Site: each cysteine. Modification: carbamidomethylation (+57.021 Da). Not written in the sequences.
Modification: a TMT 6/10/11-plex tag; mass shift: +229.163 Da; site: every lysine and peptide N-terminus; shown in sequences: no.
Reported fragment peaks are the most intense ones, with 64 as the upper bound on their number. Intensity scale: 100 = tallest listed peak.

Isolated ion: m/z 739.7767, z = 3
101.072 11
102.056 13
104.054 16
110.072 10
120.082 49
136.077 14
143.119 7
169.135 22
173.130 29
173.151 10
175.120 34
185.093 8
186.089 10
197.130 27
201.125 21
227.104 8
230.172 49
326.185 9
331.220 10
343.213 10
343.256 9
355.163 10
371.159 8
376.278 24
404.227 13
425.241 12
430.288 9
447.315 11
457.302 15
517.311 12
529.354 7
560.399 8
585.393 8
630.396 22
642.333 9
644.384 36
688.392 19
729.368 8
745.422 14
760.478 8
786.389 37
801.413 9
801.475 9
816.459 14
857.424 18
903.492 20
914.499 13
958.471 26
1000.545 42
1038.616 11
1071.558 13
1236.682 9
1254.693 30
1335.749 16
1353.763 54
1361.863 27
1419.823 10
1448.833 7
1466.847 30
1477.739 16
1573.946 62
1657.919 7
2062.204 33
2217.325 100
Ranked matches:
* TVVDPDKLMAEIAK [confident]
Modified residues: only the fixed ones
Molecular formula: C91[13C]12H176N19[15N]3O28S
Calculated mass: 2216.3059 Da
Mass error: +1.1 ppm
Intensity explained: 31%
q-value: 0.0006
From protein: IclR family transcriptional regulator (H16_B0412, Q0K463)
Organism: Cupriavidus necator
Neutral mass: 2216.308 Da
Stretches of unproven order: P5-D6, K7-M9, A10-E11
Fragment assignments: 102.06 = Imm-E, 104.05 = Imm-M, 230.17 = intact tag, 331.22 = b1, 376.28 = y1, 430.29 = b2, 447.32 = y2, 529.35 = b3, 560.40 = y3, 644.38 = b4, 760.48 = y5, 1361.86 = y8, 1573.95 = y10, 1657.92 = b11, 2217.33 = precursor

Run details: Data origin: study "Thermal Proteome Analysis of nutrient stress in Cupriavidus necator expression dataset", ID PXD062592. The biological source of the sample is Cupriavidus necator H16. Recorded for this sample: strain: H16; material: cells. The digestion used trypsin. Instrument: Q Exactive. The software merged each recognised isotope cluster into one peak at charge 1.